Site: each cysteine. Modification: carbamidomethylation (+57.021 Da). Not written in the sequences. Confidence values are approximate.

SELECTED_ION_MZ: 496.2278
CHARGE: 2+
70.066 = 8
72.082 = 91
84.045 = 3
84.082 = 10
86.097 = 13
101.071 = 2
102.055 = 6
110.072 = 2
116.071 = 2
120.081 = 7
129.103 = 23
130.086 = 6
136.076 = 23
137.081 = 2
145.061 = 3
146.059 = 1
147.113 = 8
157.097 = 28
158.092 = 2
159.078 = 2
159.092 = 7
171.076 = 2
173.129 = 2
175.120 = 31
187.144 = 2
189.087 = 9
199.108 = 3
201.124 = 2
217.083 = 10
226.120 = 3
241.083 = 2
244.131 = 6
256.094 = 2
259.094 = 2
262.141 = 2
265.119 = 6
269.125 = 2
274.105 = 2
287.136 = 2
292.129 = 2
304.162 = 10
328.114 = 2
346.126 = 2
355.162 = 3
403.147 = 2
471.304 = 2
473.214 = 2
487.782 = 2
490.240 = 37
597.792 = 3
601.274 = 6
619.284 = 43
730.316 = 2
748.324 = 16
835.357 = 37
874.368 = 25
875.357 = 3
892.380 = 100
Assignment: VGSEEWER, 99%
Molecular formula: C42H62N12O16
Calculated mass: 990.4407 Da
Backbone bonds with an ion: 7 of 7
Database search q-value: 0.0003
Order not shown by the fragments: none
Labelled peaks: 72.082 = immonium V, 84.045 = immonium E-H2O, 102.055 = immonium E, 129.103 = a2, 145.061 = int(GS), 157.097 = b2, 158.092 = y1-NH3, 159.092 = immonium W, 175.120 = y1, 189.087 = int(SE-CO), 217.083 = int(SE), 226.120 = b3-H2O, 241.083 = int(EE-H2O), 244.131 = b3, 256.094 = int(GSE-H2O), 259.094 = int(EE), 274.105 = int(GSE), 287.136 = y2-NH3, 304.162 = y2, 328.114 = int(SEE-H2O), 346.126 = int(SEE), 355.162 = b4-H2O, 403.147 = int(GSEE), 473.214 = y3-NH3, 490.240 = y3, 601.274 = y4-H2O, 619.284 = y4, 730.316 = y5-H2O, 748.324 = y5, 835.357 = y6, 874.368 = y7-H2O, 875.357 = y7-NH3, 892.380 = y7

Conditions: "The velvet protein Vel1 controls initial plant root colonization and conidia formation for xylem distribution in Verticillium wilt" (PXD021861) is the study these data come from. The sample comes from Verticillium dahliae JR2. Sample details: strain: JR2; material: mycelium; medium: potato dextrose medium; time: 72 h growth; extract: GFP-Trap affinity pull-down. Digest: trypsin. Analysis was carried out on Q Exactive HF. The software merged each recognised isotope cluster into one peak at charge 1.